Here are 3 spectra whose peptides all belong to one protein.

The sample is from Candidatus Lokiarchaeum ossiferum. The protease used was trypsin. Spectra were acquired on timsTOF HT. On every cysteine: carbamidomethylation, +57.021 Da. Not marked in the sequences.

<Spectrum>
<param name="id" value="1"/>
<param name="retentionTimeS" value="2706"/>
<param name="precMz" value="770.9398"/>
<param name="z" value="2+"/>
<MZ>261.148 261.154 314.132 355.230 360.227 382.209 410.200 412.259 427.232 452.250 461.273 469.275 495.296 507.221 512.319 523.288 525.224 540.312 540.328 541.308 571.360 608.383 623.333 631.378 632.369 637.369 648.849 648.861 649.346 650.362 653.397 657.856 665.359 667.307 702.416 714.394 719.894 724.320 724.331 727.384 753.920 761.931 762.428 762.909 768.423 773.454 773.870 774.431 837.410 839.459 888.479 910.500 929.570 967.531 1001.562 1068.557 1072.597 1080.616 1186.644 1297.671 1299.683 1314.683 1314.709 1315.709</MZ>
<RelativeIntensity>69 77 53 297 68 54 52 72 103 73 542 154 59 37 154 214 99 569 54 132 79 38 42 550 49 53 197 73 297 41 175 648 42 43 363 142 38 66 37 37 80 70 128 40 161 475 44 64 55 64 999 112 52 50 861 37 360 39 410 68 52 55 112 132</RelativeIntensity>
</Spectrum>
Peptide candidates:
  LIQNALDAAGITVNK (confidence 0.99)
Marked peaks:
| m/z | ion |
|---|---|
| 261.154 | y2+ |
| 360.227 | y3+ |
| 461.273 | y4+ |
| 631.378 | y6+ |
| 702.416 | y7+ |
| 773.454 | y8+ |
| 888.479 | y9+ |
| 1001.562 | y10+ |
| 1072.597 | y11+ |
| 1186.644 | y12+ |
| 1314.709 | y13+ |
| 657.856 | y13++ |
| 714.394 | y14++ |
| 355.230 | b3+ |
| 469.275 | b4+ |
| 540.312 | b5+ |
| 653.397 | b6+ |
| 768.423 | b7+ |
| 839.459 | b8+ |
| 910.500 | b9+ |
| 967.531 | b10+ |
| 1080.616 | b11+ |
| 1297.671 | y13-NH3+ |
| 648.849 | y13-H2O++ |
| 649.346 | y13-NH3++ |
| 452.250 | b4-NH3+ |
| 523.288 | b5-NH3+ |
| 512.319 | a5+ |
| 761.931 | prec-H2O++ |
| 762.428 | prec-NH3++ |
| 427.232 | internal-IQNA |
| 1315.709 | y13+ isotope |

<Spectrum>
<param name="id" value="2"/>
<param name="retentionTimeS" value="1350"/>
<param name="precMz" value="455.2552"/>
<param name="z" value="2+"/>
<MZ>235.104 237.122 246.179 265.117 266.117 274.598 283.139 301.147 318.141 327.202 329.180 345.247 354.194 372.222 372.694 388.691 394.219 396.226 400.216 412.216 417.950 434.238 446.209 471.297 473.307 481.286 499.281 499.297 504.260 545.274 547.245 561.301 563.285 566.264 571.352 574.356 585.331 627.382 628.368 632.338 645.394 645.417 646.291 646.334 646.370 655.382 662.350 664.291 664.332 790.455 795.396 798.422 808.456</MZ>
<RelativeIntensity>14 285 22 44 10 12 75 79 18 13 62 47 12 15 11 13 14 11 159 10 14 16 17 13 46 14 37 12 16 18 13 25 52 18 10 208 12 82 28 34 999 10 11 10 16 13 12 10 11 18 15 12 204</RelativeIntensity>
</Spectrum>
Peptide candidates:
  TYATQVVK (confidence 0.99)
Marked peaks:
| m/z | ion |
|---|---|
| 246.179 | y2+ |
| 345.247 | y3+ |
| 473.307 | y4+ |
| 574.356 | y5+ |
| 645.394 | y6+ |
| 808.456 | y7+ |
| 265.117 | b2+ |
| 664.332 | b6+ |
| 627.382 | y6-H2O+ |
| 628.368 | y6-NH3+ |
| 790.455 | y7-H2O+ |
| 396.226 | y7-NH3++ |
| 318.141 | b3-H2O+ |
| 547.245 | b5-H2O+ |
| 237.122 | a2+ |
| 327.202 | internal-QVV |
| 329.180 | internal-TQV |
| 400.216 | internal-ATQV |

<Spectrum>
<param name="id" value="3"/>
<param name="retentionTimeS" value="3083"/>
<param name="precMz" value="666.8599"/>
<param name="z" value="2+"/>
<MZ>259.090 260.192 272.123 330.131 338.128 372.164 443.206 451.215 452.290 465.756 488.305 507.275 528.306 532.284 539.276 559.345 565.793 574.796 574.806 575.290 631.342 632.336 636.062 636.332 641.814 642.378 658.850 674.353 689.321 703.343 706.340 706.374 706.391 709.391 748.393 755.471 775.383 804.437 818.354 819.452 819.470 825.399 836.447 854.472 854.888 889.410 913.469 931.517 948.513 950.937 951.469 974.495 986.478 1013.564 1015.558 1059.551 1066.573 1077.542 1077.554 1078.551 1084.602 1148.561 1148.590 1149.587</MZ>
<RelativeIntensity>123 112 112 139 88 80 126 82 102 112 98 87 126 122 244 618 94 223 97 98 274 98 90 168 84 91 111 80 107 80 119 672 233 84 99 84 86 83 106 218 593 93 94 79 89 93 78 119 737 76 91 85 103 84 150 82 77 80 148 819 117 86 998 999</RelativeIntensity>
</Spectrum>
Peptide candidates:
  ALAEELM(ox)ALDIK (confidence 0.99)
Marked peaks:
| m/z | ion |
|---|---|
| 260.192 | y2+ |
| 488.305 | y4+ |
| 559.345 | y5+ |
| 706.374 | y6+ |
| 819.470 | y7+ |
| 948.513 | y8+ |
| 1077.554 | y9+ |
| 539.276 | y9++ |
| 1148.590 | y10+ |
| 574.796 | y10++ |
| 631.342 | y11++ |
| 642.378 | y6-CH4SO+ |
| 755.471 | y7-CH4SO+ |
| 465.756 | y8-H2O++ |
| 1059.551 | y9-H2O+ |
| 565.793 | y10-H2O++ |
| 330.131 | internal-AEE |
| 1149.587 | y10+ isotope |

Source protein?
Serine hydroxymethyltransferase (glyA, A0ABY6HW69).

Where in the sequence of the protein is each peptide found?
TYATQVVK (297-304), ALAEELMALDIK (308-319), LIQNALDAAGITVNK (345-359).

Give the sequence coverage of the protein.
The coverage comes to 35 of 436 residues, or 8%.